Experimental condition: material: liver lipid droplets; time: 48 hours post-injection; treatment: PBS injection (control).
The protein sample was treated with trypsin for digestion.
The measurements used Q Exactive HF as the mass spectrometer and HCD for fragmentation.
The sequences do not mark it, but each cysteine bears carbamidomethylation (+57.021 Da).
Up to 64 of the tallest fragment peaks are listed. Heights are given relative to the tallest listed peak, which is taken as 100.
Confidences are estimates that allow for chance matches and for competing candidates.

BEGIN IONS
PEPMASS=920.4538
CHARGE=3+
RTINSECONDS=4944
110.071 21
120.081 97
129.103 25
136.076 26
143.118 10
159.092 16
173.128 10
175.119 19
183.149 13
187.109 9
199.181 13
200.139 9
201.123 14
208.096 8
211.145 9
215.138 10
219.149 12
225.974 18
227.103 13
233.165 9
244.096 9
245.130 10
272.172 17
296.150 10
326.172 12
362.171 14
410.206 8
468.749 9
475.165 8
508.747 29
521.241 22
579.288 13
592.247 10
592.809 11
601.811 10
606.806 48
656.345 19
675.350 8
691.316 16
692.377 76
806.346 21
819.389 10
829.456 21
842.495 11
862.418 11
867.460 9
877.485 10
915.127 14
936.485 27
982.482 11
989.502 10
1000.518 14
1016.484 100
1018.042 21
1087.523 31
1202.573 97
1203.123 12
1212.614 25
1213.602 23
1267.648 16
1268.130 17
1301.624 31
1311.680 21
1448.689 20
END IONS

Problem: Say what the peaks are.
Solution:
* 175.119 = y1
* 592.247 = y4
* 691.316 = y5
* 806.346 = y6
* 1016.484 = y8
* 508.747 = y8²⁺
* 1087.523 = y9
* 1301.624 = y11
* 1448.689 = y12
* 579.288 = b6
* 692.377 = b7
* 936.485 = b9
* 468.749 = b9²⁺
* 1212.614 = b11
* 606.806 = b11²⁺
* 1311.680 = b12
* 656.345 = b12²⁺
* 183.149 = int(LP-CO)
* 211.145 = int(LP)
* 245.130 = int(PF)
* 326.172 = int(PLD)
* 362.171 = int(FVD)
* 521.241 = int(PFFE)
* 110.071 = imm(H)
* 120.081 = imm(F)

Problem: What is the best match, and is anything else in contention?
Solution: IHEAAGLPFFEVFVDAPLDVCEQR
Confidence: high